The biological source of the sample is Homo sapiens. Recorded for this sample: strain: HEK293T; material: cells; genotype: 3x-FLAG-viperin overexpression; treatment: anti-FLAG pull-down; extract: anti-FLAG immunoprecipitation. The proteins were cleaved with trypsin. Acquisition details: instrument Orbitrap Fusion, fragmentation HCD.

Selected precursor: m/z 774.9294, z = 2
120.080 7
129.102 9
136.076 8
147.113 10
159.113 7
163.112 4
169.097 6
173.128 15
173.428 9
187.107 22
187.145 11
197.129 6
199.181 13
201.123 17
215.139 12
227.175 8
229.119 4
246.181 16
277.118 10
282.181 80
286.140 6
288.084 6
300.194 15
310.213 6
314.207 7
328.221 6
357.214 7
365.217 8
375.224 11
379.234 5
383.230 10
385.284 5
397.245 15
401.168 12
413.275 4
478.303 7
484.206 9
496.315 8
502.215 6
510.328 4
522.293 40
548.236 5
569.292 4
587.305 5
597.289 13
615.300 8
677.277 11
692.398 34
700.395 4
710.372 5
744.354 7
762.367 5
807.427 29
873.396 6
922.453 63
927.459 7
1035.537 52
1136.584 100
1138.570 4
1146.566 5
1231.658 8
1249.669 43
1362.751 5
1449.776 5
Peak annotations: 120.080 (imm. F), 129.102 (y1-H2O), 147.113 (y1), 159.113 (a2), 169.097 (b2-H2O), 173.128 (int. SI-CO), 187.107 (b2), 187.145 (int. LT-CO), 197.129 (int. LT-H2O), 199.181 (int. IL-CO), 201.123 (int. SI), 215.139 (int. LT), 227.175 (int. IL), 229.119 (int. ID), 246.181 (y2), 277.118 (int. FE), 282.181 (b3-H2O), 286.140 (int. DGI), 288.084 (int. DDG), 300.194 (b3), 310.213 (int. ILT-H2O), 314.207 (int. SIL), 328.221 (int. ILT), 357.214 (y3-H2O), 375.224 (y3), 385.284 (a4), 401.168 (int. IDDG), 413.275 (b4), 496.315 (b5-H2O), 522.293 (y4), 692.398 (y6), 807.427 (y7), 922.453 (y8), 1035.537 (y9), 1136.584 (y10), 1231.658 (y11-H2O), 1249.669 (y11), 1362.751 (y12), 1449.776 (y13)
Proposed sequence: VSILTIDDGIFEVK (99%)
PTMs: none
Intensity explained: 81%
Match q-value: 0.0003
Residues the ladder does not order: G9-I10